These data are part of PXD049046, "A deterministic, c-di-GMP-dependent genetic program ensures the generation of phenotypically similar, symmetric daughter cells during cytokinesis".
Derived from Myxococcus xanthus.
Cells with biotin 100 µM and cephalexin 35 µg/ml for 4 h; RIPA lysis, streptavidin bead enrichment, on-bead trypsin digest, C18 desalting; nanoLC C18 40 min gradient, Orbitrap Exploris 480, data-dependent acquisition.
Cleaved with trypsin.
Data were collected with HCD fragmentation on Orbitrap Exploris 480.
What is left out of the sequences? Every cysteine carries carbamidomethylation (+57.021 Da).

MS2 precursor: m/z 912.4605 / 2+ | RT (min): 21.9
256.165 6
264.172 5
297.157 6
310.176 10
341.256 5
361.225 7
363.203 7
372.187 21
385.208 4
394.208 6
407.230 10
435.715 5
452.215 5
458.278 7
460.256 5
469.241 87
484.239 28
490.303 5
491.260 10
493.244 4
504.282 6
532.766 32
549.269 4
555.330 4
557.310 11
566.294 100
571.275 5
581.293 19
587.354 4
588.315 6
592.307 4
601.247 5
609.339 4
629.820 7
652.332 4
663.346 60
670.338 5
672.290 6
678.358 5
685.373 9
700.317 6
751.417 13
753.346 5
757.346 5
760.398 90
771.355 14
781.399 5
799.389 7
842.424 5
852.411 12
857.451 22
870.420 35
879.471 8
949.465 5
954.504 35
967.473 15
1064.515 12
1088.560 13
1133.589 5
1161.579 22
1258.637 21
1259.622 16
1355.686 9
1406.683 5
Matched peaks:
y6: 566.294
y8: 760.398
y5: 469.241
y7: 663.346
b9: 870.420
y10: 954.504
y9: 857.451
b12: 1161.579
b13: 1258.637
y4: 372.187
b10: 967.473
b9-H2O: 852.411
internal PPPPPA: 557.310
internal PPPAQ: 491.260
b14: 1355.686
b8: 799.389
internal APPP: 363.203
b3: 256.165
internal PPAQ: 394.208
internal PPPPAQ: 588.315
internal PAQ: 297.157
b10-H2O: 949.465
y5-NH3: 452.215
a9: 842.424
b7: 670.338
internal PPPPA: 460.256
a12: 1133.589
internal VGLD: 385.208
y6-NH3: 549.269
b7-H2O: 652.332
Possible identities:
1. VVGLDGEEAPPPPPPPAQG [99%]
Mods: none
Formula: C82H126N20O27
Precursor error: -2.0 ppm
Explained intensity: 68%
Backbone bonds with an ion: 10 of 18
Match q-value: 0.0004
Neutral mass: 1822.906 Da
Specificity: one end was not made by the enzyme